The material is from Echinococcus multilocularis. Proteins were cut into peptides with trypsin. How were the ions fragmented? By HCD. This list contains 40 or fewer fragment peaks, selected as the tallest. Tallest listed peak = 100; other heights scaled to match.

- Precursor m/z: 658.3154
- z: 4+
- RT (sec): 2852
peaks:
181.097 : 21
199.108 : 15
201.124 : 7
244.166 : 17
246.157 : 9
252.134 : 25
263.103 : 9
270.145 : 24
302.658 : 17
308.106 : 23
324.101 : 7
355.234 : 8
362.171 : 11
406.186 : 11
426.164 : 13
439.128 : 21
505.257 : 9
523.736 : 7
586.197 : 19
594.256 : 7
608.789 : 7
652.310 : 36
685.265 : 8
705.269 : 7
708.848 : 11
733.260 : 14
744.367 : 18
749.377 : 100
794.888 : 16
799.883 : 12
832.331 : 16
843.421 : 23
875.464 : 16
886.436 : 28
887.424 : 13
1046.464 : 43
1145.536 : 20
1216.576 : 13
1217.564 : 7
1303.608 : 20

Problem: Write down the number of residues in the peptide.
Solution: A total of 22 residues.

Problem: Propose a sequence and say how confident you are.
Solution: FC(+57.02)YDFVIPTALSAVC(+57.02)HPFVC(+57.02)AR (99%)

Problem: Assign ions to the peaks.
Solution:
ion	m/z
int(PT-H2O)	181.097
int(PT)	199.108
int(LS)	201.124
y2+	246.157
int(PTA-H2O)	252.134
int(DF)	263.103
int(PTA)	270.145
b2+	308.106
int(C(+57.02)Y)	324.101
int(DFV)	362.171
y3+	406.186
int(YDF)	426.164
int(C(+57.02)YD)	439.128
y4+	505.257
y8++	523.736
b4+	586.197
y10++	608.789
y11++	652.310
a5+	705.269
y12++	708.848
b5+	733.260
y13++	744.367
y6+	749.377
y14++	794.888
b6+	832.331
y15++	843.421
y7+	886.436
y8+	1046.464
y9+	1145.536
y10+	1216.576
y11+	1303.608

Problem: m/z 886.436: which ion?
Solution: At m/z 886.436 the ion is y7+, which denotes the last 7 residues (HPFVCAR), charge 1+.